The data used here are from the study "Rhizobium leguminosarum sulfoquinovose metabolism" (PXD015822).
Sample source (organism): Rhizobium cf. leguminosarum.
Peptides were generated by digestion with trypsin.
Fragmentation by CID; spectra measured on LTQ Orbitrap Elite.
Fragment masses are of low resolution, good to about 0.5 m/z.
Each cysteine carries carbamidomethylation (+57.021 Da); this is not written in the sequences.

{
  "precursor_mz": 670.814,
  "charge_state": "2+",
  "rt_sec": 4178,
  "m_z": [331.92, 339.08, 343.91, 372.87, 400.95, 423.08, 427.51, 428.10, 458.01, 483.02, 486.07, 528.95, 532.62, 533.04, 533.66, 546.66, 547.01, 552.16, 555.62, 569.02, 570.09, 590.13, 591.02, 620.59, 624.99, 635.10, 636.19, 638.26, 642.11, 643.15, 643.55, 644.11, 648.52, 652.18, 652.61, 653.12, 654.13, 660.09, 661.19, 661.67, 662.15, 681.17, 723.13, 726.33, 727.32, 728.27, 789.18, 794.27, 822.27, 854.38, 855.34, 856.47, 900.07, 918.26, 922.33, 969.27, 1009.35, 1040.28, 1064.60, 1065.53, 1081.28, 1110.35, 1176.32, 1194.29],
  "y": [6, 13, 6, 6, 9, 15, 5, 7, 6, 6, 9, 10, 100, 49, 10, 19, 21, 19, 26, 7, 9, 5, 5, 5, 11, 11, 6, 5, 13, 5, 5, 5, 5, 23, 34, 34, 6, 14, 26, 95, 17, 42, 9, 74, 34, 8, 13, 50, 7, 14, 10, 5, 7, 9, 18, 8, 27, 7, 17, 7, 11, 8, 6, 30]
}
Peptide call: DDTSQIEEYLK
Est. probability: 0.99
Formula: C57H89N13O24 | Intensity explained: 42% | Bonds covered: 9 of 10 | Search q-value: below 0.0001 | Observed mass: 1339.613 Da | Order not shown by the fragments: none
Peak assignments: parent-H2O^2 661.67, y6 794.27, y5 681.17, b10 1194.29, y8 1009.35, y9^2 555.62, b5 547.01, y4 552.16, y9-H2O^2 546.66, y7 922.33, y3 423.08, b6 660.09, b6-H2O 642.11, b7 789.18, b9 1081.28, b5-H2O 528.95, b4-H2O 400.95, b8 918.26, y9 1110.35, b10-H2O 1176.32, b3 331.92